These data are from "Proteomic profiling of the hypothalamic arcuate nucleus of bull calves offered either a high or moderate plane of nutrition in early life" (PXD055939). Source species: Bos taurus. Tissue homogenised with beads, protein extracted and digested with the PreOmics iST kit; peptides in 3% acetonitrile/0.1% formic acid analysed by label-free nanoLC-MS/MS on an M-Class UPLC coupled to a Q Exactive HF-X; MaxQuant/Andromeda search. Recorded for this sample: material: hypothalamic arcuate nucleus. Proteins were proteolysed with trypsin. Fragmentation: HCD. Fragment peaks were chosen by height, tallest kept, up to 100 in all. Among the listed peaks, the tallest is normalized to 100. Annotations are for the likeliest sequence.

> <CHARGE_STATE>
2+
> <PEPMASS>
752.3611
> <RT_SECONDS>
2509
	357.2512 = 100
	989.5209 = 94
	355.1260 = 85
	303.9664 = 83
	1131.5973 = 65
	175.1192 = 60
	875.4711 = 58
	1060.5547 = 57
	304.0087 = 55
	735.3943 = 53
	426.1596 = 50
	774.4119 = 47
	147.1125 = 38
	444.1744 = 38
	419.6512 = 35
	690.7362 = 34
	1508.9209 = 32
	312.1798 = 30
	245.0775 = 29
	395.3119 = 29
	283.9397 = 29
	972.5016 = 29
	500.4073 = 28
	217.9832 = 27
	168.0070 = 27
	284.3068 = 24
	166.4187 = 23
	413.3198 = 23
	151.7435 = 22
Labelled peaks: 147.11 is y1 +K; 357.25 is y3 +PL; 774.41 is y7; 875.47 is y8 +T; 989.52 is y9 +N; 1060.55 is y10 +A; 1131.60 is y11 +A; 245.08 is b2 +ED; 444.17 is b4 +QA; 355.13 is b3-H2O; 426.16 is b4-H2O
Putative peptide: EDQAANTSC(cam)GLPLK (99%)
Mods: carbamidomethylation on C9
Theoretical neutral mass: 1502.7035 Da
Matched intensity: 51%
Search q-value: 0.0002
Protein match: HECT domain E3 ubiquitin protein ligase 4 (HECTD4, A0A3Q1MH11)
Species: Bos taurus